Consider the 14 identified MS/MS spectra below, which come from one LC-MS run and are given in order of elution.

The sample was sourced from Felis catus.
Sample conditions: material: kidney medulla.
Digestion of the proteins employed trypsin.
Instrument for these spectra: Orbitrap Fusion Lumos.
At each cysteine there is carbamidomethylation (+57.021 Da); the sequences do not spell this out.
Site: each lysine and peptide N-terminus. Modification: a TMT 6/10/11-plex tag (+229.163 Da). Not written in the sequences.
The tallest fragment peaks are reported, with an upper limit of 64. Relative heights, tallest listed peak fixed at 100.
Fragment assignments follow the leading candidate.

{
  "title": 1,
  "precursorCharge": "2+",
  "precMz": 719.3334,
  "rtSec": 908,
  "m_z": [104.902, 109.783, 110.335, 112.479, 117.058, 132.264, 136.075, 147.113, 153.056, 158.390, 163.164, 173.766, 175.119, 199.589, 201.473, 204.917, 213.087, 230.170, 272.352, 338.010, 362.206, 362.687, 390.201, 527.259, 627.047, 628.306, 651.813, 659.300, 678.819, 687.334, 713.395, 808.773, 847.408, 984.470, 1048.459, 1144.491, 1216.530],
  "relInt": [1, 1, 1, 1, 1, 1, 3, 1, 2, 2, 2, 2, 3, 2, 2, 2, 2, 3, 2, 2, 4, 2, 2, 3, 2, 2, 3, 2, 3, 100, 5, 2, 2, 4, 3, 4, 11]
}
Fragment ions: {"175.119": "y1", "230.170": "intact tag", "362.206": "a1", "390.201": "b1", "527.259": "b2", "628.306": "b3", "687.334": "prec-CH4SO 2+", "847.408": "y7-CH4SO", "984.470": "y8-CH4SO", "1048.459": "y8", "1144.491": "b7-H2O"}
Call: CHTIM[Oxidation]NCTR (high)

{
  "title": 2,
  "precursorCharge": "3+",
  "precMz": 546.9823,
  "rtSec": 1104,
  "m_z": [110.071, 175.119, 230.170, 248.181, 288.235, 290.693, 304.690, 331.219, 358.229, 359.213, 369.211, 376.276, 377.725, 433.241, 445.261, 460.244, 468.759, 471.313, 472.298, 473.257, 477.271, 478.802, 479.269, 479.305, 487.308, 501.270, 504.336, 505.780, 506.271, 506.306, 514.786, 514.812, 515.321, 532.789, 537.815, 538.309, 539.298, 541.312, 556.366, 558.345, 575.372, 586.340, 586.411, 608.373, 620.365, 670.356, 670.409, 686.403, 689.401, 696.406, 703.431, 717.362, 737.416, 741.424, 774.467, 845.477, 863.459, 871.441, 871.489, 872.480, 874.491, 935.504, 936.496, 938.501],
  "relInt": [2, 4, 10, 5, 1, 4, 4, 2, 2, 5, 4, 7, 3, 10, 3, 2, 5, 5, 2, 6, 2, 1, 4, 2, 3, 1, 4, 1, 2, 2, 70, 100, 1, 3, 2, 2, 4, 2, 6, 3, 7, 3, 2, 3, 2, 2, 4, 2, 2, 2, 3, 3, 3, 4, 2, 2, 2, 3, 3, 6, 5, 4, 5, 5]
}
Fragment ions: {"110.071": "imm. H", "230.170": "intact tag", "304.690": "b3 2+", "358.229": "b1", "369.211": "b4 2+", "376.276": "y1", "433.241": "b5 2+", "460.244": "b6-NH3 2+", "468.759": "b6 2+", "471.313": "b2", "487.308": "y2-NH3", "504.336": "y2", "532.789": "b7 2+", "541.312": "prec-NH3 3+", "558.345": "y3-NH3", "575.372": "y3", "608.373": "b3", "686.403": "y4-NH3", "703.431": "y4", "737.416": "b4", "774.467": "y5"}
Call: QLHEQAQAQK (very high)

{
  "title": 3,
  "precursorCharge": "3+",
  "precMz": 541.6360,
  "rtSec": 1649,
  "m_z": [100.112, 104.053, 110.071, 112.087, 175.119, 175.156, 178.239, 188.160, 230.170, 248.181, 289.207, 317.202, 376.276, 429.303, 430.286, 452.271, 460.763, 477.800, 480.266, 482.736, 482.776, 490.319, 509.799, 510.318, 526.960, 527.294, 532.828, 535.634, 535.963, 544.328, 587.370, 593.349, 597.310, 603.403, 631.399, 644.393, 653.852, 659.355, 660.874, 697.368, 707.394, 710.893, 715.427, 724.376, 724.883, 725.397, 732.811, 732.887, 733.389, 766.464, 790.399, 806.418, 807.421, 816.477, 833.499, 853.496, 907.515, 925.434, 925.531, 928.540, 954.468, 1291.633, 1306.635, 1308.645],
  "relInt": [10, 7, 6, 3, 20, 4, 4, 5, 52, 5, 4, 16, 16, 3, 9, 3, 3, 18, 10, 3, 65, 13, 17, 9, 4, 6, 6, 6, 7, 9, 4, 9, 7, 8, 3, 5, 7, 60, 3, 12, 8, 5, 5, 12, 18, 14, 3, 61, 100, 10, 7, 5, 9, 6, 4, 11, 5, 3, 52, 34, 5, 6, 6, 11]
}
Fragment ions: {"104.053": "imm. M", "112.087": "imm. R-NH3", "175.119": "y1", "230.170": "intact tag", "289.207": "a1", "317.202": "b1", "430.286": "b2", "482.776": "y6 2+", "535.634": "prec-H2O 3+", "535.963": "prec-NH3 3+", "544.328": "b3", "597.310": "y8 2+", "644.393": "y3-NH3", "653.852": "y9 2+", "659.355": "b4", "715.427": "y4-NH3", "790.399": "b5", "816.477": "y5-NH3", "833.499": "y5"}
Call: SLNDMTAKER (very high)

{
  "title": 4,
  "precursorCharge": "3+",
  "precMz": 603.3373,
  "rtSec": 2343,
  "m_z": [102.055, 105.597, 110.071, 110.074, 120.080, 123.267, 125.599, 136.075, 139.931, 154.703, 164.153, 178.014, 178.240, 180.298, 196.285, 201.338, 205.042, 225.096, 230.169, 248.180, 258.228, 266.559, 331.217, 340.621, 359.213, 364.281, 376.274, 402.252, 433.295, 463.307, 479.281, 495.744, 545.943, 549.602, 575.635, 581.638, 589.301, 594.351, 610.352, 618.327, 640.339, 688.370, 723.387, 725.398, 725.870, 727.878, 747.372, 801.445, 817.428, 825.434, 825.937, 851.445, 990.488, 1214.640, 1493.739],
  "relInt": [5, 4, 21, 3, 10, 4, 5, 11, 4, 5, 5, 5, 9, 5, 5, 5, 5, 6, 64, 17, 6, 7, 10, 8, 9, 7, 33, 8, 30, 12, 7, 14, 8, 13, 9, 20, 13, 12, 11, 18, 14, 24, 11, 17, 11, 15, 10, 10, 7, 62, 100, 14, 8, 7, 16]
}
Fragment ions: {"102.055": "imm. E", "230.169": "intact tag", "331.217": "a1", "359.213": "b1", "376.274": "y1", "463.307": "y2", "479.281": "b6 2+", "589.301": "b3", "594.351": "y3", "610.352": "y8 2+", "688.370": "b4", "723.387": "y4", "725.398": "y10 2+", "801.445": "b5", "851.445": "y5"}
Call: ETEVLRQEMSK (very high)

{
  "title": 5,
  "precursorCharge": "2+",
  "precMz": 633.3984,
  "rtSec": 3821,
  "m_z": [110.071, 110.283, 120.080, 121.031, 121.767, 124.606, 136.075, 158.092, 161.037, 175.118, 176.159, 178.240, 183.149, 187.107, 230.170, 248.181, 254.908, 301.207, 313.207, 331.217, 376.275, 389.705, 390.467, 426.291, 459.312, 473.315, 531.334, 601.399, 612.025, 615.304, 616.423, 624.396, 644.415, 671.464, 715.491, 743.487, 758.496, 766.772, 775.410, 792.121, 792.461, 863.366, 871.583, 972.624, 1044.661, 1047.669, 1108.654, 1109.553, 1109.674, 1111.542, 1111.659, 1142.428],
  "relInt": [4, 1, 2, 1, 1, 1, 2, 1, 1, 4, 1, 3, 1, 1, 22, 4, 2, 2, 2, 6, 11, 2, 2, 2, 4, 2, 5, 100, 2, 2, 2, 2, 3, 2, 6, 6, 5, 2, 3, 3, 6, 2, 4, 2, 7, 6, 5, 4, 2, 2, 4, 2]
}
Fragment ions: {"230.170": "intact tag", "331.217": "b1", "376.275": "y1", "426.291": "b2-H2O", "459.312": "y2-CH4SO", "531.334": "b3", "601.399": "prec-CH4SO 2+", "616.423": "a4", "624.396": "prec-H2O 2+", "644.415": "b4", "671.464": "y4-CH4SO", "715.491": "a5", "743.487": "b5", "758.496": "y5-CH4SO", "871.583": "y6-CH4SO"}
Call: TISLVM[Oxidation]K (high)

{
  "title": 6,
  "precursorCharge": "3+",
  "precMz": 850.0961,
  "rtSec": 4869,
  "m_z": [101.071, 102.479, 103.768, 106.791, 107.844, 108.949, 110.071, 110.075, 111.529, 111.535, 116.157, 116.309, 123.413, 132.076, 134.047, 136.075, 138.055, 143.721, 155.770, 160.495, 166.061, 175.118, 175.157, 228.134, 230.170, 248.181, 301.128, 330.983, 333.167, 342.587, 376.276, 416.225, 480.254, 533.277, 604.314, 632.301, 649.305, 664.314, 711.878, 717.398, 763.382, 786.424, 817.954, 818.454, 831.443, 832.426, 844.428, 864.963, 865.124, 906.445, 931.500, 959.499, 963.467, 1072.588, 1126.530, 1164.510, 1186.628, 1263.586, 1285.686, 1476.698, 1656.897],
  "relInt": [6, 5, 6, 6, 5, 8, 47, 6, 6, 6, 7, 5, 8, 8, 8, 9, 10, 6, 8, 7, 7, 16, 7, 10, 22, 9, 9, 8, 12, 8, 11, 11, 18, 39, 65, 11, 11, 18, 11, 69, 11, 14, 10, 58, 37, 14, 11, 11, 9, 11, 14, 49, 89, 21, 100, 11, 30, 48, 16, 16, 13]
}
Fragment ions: {"101.071": "imm. Q", "110.071": "imm. H", "136.075": "imm. Y", "175.118": "y1", "228.134": "internal IN", "230.170": "intact tag", "301.128": "internal HY", "533.277": "b3", "604.314": "b4", "632.301": "y11 2+", "649.305": "y5", "711.878": "b11 2+", "717.398": "b5", "831.443": "b6", "844.428": "prec-NH3 3+", "906.445": "y8", "931.500": "a7", "959.499": "b7", "963.467": "y9", "1072.588": "b8", "1126.530": "y10", "1186.628": "b9", "1263.586": "y11", "1285.686": "b10", "1476.698": "y13"}
Call: STDAINQINVHYGGVTNLCSR (very high)

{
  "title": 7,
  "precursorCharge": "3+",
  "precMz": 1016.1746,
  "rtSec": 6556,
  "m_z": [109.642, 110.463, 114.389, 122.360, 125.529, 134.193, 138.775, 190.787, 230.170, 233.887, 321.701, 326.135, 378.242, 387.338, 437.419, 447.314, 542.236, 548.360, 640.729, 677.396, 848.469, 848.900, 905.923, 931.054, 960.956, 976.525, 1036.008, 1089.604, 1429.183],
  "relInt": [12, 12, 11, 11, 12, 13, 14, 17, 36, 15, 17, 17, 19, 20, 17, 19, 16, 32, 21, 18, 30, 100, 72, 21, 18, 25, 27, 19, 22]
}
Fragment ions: {"230.170": "intact tag", "447.314": "y2", "548.360": "y3", "677.396": "y4", "848.469": "y6", "848.900": "b12 2+", "905.923": "b13 2+", "976.525": "y7", "1036.008": "b15 2+", "1089.604": "y8"}
Call: ISFRPGNQECYDNFLQNGETAK (high)

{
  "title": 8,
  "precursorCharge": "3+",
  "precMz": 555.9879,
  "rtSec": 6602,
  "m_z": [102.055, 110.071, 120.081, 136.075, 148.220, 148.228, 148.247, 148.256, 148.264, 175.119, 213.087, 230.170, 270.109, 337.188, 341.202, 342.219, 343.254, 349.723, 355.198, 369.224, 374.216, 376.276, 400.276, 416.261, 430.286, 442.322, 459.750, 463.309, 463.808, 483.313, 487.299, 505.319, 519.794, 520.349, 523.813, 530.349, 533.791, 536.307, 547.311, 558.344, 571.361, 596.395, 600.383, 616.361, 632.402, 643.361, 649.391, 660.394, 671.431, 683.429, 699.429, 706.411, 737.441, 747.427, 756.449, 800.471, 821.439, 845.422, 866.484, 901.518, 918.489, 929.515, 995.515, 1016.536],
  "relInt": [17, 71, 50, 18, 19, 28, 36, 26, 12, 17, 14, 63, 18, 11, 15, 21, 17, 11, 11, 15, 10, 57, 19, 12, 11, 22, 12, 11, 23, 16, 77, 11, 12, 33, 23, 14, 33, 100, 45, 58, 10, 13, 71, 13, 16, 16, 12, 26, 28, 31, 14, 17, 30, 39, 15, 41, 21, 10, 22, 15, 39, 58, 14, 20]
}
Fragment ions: {"102.055": "imm. E", "110.071": "imm. H", "175.119": "y1", "230.170": "intact tag", "343.254": "b1", "369.224": "y6 2+", "416.261": "y3", "430.286": "b2", "487.299": "y4", "530.349": "a3", "533.791": "b7 2+", "558.344": "b3", "600.383": "y5", "671.431": "b4", "737.441": "y6", "800.471": "b5", "866.484": "y7", "901.518": "a6", "929.515": "b6"}
Call: LSQLEEHLAQLR (very high)
Likely also present: LGM[Oxidation]LSPDGICK, charge 3, m/z 555.64; its peaks: y1 376.276, b2 400.276, y2 536.307, b3 547.311, y3 649.391, b4 660.394, y4 706.411, b5 747.427, y5 821.439, y6 918.489

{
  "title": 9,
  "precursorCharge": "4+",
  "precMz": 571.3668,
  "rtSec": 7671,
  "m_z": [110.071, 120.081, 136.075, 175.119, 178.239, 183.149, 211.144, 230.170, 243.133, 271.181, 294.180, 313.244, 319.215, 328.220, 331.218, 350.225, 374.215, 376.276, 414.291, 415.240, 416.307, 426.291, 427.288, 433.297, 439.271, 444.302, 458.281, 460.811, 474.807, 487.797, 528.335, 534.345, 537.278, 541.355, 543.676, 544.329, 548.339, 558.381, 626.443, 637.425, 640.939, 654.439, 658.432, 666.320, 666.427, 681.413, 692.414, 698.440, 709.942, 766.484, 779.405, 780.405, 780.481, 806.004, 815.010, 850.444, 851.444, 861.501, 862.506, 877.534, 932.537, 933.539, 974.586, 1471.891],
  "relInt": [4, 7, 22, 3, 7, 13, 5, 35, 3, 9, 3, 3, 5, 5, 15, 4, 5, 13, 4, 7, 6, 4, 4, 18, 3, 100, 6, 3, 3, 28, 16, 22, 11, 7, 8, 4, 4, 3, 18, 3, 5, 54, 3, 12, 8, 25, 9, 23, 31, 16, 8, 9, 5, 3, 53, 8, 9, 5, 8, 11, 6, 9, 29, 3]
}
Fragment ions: {"120.081": "imm. F", "183.149": "internal IP-CO", "211.144": "internal IP", "230.170": "intact tag", "294.180": "internal PPV", "331.218": "b1", "376.276": "y1", "416.307": "a2", "426.291": "b2-H2O", "433.297": "y2", "439.271": "y6 2+", "444.302": "b2", "487.797": "y7 2+", "534.345": "y3", "541.355": "b3", "543.676": "y11 3+", "558.381": "internal ISK", "626.443": "a4", "654.439": "b4", "666.427": "y8 2+", "681.413": "y4", "709.942": "y9 2+", "766.484": "y10 2+", "780.481": "y5", "806.004": "y11-H2O 2+", "815.010": "y11 2+", "877.534": "y6", "974.586": "y7"}
Call: TIPIPISKPPVFTGK (very high)
Likely also present: ALNLGYALEYAQR, charge 3, m/z 570.98; its peaks: y1 175.119, y3 374.215, b2 414.291, b3 528.335, y4 537.278, y5 666.320, b5 698.440, y6 779.405, y7 850.444, b6 861.501, b7 932.537

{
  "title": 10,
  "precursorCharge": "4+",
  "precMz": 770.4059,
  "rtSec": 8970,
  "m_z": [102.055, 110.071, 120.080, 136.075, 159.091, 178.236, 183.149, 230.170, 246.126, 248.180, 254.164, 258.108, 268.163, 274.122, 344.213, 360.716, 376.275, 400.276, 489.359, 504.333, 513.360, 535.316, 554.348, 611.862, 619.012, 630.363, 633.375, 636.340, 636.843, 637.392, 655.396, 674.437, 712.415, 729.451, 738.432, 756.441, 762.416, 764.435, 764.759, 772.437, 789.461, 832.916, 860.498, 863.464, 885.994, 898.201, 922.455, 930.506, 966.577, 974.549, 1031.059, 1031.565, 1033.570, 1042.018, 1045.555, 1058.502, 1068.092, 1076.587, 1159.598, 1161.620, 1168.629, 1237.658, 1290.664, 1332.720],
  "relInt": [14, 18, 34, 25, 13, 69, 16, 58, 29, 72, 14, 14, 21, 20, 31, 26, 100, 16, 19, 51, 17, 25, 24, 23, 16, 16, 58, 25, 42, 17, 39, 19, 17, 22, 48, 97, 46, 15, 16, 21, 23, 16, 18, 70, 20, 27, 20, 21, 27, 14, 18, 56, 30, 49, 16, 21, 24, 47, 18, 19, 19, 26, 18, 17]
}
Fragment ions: {"102.055": "imm. E", "120.080": "imm. F", "230.170": "intact tag", "246.126": "internal CI-CO", "258.108": "internal EQ", "274.122": "internal CI", "344.213": "b1", "376.275": "y1", "504.333": "y2", "554.348": "b3", "633.375": "y3", "637.392": "b4-H2O", "655.396": "b4", "738.432": "b5-H2O", "756.441": "b5", "762.416": "y4", "863.464": "y5", "966.577": "b7", "1033.570": "y7", "1161.620": "y9", "1168.629": "b9", "1290.664": "y10"}
Call: NPLTTPLSDCIFTVEGAGLTEEQK (very high)

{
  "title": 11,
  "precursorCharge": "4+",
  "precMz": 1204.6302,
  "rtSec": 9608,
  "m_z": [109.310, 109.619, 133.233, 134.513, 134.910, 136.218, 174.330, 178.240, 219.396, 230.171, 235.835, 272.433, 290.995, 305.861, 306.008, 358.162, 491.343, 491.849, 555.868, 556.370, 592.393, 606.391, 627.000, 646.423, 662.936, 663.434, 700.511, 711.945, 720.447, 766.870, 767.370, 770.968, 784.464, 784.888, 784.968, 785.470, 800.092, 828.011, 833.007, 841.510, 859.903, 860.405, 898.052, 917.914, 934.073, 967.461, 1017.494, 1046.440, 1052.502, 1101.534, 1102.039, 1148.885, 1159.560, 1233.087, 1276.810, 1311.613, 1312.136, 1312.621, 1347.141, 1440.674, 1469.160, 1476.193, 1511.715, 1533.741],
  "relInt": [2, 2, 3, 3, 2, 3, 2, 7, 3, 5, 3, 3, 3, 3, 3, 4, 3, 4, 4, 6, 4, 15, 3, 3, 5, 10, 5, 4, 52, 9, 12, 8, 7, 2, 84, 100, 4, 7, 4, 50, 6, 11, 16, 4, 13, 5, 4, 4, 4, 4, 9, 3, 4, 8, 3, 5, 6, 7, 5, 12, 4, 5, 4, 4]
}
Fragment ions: {"230.171": "intact tag", "358.162": "internal LDE", "491.343": "b5 2+", "555.868": "b6 2+", "556.370": "b6 2+ isotope", "606.391": "b7 2+", "662.936": "b8 2+", "700.511": "b2", "720.447": "b9 2+", "766.870": "y10 2+", "767.370": "y10 2+ isotope", "784.968": "b10 2+", "785.470": "b10 2+ isotope", "841.510": "b11 2+", "859.903": "y12 2+", "860.405": "y12 2+ isotope", "898.052": "b12 2+", "1046.440": "y8", "1101.534": "y17 2+", "1102.039": "y17 2+ isotope", "1311.613": "y21 2+", "1347.141": "y22 2+"}
Call: LKPALETLDELLAAGEAGTFDVAVVDADKENCAAYYER (high)

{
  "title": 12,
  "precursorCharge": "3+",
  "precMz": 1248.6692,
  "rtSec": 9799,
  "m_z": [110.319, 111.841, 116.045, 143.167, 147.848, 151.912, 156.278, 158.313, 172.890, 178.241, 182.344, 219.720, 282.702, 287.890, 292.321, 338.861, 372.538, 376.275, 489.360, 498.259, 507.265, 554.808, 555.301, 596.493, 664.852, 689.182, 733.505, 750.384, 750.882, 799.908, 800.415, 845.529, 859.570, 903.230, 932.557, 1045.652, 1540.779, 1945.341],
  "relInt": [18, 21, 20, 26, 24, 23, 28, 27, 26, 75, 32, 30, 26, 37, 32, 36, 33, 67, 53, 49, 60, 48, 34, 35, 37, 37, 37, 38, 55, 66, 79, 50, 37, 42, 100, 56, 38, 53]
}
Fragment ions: {"376.275": "y1", "489.360": "y2", "498.259": "b7-H2O 2+", "507.265": "b7 2+", "554.808": "b8-H2O 2+", "664.852": "b10 2+", "750.384": "b12 2+", "750.882": "b12 2+ isotope", "799.908": "b13 2+", "800.415": "b13 2+ isotope", "845.529": "y6", "932.557": "y7", "1045.652": "y8"}
Call: ATFPEHTIMAGNVVTGEMVEELILSGADIIK (high)

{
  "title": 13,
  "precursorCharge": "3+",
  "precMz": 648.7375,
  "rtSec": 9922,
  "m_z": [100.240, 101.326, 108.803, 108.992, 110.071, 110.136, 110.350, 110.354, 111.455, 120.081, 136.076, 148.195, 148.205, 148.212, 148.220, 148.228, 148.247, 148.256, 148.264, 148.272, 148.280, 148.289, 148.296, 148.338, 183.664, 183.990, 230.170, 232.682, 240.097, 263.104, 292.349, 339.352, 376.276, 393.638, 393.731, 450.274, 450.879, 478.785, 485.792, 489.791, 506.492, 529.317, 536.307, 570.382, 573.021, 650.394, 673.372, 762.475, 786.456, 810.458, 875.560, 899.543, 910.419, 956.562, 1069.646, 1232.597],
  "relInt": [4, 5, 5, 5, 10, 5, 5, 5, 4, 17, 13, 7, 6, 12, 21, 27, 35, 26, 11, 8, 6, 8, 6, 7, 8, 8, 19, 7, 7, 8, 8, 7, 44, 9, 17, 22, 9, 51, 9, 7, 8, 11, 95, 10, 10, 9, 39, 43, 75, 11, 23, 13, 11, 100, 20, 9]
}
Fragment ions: {"230.170": "intact tag", "376.276": "y1", "529.317": "b3", "536.307": "y2", "673.372": "b5", "762.475": "y4", "786.456": "b6", "875.560": "y5", "899.543": "b7", "956.562": "b8", "1069.646": "b9"}
Call: DIASGLIGLLLICK (very high)

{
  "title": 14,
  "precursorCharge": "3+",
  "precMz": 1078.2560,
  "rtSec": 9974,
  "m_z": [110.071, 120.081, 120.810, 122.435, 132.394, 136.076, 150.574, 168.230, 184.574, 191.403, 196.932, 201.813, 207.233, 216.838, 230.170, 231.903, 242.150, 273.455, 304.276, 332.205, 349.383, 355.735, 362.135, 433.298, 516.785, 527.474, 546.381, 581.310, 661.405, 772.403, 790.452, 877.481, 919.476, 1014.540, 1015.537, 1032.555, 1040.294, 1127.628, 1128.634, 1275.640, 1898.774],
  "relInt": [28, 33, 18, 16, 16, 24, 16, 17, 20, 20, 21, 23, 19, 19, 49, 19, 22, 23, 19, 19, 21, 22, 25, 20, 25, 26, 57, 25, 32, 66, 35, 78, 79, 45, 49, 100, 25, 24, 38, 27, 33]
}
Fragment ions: {"110.071": "imm. H", "120.081": "imm. F", "136.076": "imm. Y", "230.170": "intact tag", "242.150": "internal LQ", "433.298": "y2", "546.381": "y3", "661.405": "y4", "772.403": "b5", "790.452": "y5", "877.481": "y6", "919.476": "b6", "1014.540": "y7", "1015.537": "b7-NH3", "1032.555": "b7", "1127.628": "y8", "1275.640": "b9"}
Call: LQADDFLQDYTLLINILHSEDLGK (high)